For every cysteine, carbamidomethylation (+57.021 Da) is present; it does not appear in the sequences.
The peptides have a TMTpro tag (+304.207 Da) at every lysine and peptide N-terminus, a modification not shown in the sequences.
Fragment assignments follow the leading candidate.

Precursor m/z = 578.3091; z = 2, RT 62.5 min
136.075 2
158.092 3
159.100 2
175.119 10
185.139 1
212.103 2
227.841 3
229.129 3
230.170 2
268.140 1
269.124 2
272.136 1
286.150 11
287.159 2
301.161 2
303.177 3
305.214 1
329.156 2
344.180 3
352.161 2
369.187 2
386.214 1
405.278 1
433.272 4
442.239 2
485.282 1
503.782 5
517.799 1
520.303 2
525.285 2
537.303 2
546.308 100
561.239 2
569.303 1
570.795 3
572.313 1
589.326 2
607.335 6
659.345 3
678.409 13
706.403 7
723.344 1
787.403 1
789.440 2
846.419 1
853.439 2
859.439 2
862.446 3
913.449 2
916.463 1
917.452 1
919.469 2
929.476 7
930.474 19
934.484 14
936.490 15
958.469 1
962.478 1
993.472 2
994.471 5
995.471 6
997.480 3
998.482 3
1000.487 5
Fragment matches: [(175.119, "y(1)"), (303.177, "y(2)"), (723.344, "y(6)"), (433.272, "b(1)"), (520.303, "b(2)"), (607.335, "b(3)"), (706.403, "b(4)"), (853.439, "b(5)"), (158.092, "y(1)-NH3"), (286.150, "y(2)-NH3"), (386.214, "y(3)-CH4SO"), (485.282, "y(4)-CH4SO"), (572.313, "y(5)-CH4SO"), (659.345, "y(6)-CH4SO"), (589.326, "b(3)-H2O"), (789.440, "b(5)-CH4SO"), (405.278, "a(1)"), (678.409, "a(4)"), (546.308, "prec-CH4SO 2+"), (569.303, "prec-H2O 2+"), (305.214, "tag ion")]
Proposed peptide: QSSVM[Oxidation]QR
Match confidence: 0.99
Modifications: oxidation on M5; Mass error: -0.2 ppm; Bonds covered: 6 of 6; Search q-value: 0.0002; From protein: Nuclear pore complex protein Nup160 (NUP160, Q12769); Location: 259-265; Taxon: Homo sapiens; Residues whose order the peaks leave open: none

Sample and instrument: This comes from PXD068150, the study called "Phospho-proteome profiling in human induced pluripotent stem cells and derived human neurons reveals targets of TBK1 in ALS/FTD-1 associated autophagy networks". Sample organism: Homo sapiens. Recorded for this sample: method: TMTpro 18-plex, Orbitrap HCD MS2. Protein cleavage by trypsin. Fragmentation | HCD.